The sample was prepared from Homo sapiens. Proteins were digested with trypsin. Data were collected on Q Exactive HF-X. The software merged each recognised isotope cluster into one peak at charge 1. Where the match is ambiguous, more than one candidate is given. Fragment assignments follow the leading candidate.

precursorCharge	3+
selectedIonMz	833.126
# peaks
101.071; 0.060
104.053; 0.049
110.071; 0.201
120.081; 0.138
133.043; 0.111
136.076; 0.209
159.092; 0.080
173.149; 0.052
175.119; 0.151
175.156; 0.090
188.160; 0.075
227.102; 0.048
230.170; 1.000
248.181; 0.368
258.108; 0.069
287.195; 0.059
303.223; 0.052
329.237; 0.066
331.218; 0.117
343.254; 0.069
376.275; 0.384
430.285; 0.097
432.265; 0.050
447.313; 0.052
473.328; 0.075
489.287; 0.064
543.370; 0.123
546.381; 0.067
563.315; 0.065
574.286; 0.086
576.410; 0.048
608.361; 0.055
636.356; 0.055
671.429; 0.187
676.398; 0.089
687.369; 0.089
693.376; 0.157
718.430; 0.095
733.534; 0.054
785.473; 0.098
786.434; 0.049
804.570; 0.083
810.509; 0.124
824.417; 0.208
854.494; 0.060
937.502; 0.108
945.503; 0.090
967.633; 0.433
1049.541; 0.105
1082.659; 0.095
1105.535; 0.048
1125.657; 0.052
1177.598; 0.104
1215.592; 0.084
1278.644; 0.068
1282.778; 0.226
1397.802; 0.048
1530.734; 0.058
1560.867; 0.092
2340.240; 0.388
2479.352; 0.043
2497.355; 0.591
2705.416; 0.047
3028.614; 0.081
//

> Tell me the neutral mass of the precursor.
That works out to 2496.356 Da: (m/z − 1.00728) × 3.

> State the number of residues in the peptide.
16 residues in total.

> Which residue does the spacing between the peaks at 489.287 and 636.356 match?
The gap is 147.069, which matches phenylalanine (F), residue mass 147.068.

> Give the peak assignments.
y1 +K[+229.1629] (376.275) | y2 +K[+229.1629] (733.534) | y3 +A (804.570) | y4 +Y (967.633) | y5 +D (1082.659) | y7 +SL (1282.778) | y8 +D (1397.802) | y9 +Y (1560.867) | b1 +[+229.1629]-T (331.218) | b2 +T (432.265) | b3 +G (489.287) | b4 +F (636.356) | b5 +G (693.376) | b6 +M (824.417) | b7 +I (937.502) | b9 +YD (1215.592) | b12 +SLD (1530.734) | a1 (303.223) | a4 (608.361) | prec (2497.355) | imm M (104.053) | imm F (120.081) | imm Y (136.076) | whole tag (230.170)

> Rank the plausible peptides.
[+229.1629]-TTGFGMIYDSLDYAK[+229.1629]K[+229.1629] - high

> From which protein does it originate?
Small ribosomal subunit protein eS24 (RPS24, P62847), residues 69 to 84.

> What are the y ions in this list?
y1, y2, y3, y4, y5, y7, y8 and y9.

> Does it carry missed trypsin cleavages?
The chain stayed uncut after K15, which makes 1.

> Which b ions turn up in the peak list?
b1, b2, b3, b4, b5, b6, b7, b9 and b12.